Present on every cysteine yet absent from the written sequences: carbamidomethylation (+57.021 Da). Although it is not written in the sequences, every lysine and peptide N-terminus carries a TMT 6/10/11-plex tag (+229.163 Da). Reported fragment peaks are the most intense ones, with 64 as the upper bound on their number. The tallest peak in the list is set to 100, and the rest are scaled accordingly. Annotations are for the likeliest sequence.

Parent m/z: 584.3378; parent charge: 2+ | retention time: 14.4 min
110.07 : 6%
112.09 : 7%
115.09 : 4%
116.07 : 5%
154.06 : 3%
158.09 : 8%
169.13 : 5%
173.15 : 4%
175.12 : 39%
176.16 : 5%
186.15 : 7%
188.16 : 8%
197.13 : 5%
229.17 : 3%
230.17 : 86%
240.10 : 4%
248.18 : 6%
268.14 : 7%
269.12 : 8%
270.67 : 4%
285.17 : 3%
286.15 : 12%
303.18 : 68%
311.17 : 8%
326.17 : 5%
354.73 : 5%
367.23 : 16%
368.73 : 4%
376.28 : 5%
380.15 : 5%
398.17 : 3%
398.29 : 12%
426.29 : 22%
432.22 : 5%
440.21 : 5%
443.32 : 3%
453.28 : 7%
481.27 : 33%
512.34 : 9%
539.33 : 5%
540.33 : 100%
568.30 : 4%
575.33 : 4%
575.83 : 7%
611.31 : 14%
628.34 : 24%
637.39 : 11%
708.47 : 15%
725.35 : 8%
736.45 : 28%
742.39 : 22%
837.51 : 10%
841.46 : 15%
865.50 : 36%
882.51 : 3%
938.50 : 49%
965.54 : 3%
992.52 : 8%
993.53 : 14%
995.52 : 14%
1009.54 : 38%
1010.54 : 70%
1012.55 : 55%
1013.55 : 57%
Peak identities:
175.12 → y1
303.18 → y2
432.22 → y3
628.34 → y5
742.39 → y6
426.29 → b2
540.33 → b3
637.39 → b4
736.45 → b5
865.50 → b6
158.09 → y1-17
285.17 → y2-18
286.15 → y2-17
611.31 → y5-17
725.35 → y6-17
398.29 → a2
512.34 → a3
837.51 → a6
575.33 → p-18^2
575.83 → p-17^2
169.13 → int PV-28
197.13 → int PV
311.17 → int VNP
326.17 → int PVE
440.21 → int NPVE
112.09 → imm. R-17
230.17 → cleaved tag
Top hit: PVNPVEQR (0.99)
Precursor error: -0.0 ppm
Share of listed intensity explained: 52%
Backbone bonds with an ion: 6 of 7
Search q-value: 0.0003
From protein: Complement C1r subcomponent (C1R, P00736)
Residues: 454-461
Protein's organism: Homo sapiens
Residues the ladder does not order: P1-V2

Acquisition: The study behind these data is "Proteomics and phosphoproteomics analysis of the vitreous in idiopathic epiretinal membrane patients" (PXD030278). The sample under study is from Homo sapiens. Sample conditions: material: vitreous humor. Proteolytic enzyme: trypsin. Fragmentation: HCD; instrument: Orbitrap Exploris 480.